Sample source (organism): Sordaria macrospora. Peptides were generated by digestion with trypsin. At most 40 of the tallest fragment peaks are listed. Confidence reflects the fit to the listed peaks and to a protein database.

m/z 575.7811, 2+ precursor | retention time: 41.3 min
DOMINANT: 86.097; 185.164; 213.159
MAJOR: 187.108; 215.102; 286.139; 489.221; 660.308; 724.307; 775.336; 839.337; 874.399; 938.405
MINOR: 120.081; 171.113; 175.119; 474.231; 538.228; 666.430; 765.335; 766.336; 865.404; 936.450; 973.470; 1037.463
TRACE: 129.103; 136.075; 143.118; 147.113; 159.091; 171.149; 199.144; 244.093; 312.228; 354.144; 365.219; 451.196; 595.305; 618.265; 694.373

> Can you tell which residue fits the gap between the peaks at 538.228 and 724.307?
gap=186.079; residue=tryptophan (W); residue mass=186.079

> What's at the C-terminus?
Arginine, i.e. R.

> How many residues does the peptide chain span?
Length: 9 residues.

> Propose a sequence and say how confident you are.
IVVDWSM[+15.9949]ER (confidence 0.99)

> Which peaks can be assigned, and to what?
175.12: y1 +R
451.20: y3 +M[+15.9949]E
538.23: y4 +S
724.31: y5 +W
839.34: y6 +D
938.41: y7 +V
1037.46: y8 +V
213.16: b2 +IV
312.23: b3 +V
474.23: y4-CH4SO
660.31: y5-CH4SO
354.14: y5-NH3++
775.34: y6-CH4SO
874.40: y7-CH4SO
973.47: y8-CH4SO
185.16: a2
171.15: VV-CO internal
199.14: VV internal
86.10: imm. L/I
159.09: imm. W
Likely interfering peptide: DVAVFEPGC[+57.0215]R [z=2] - b2 215.10, b3 286.14, y4 489.22, y5 618.27, y6 765.34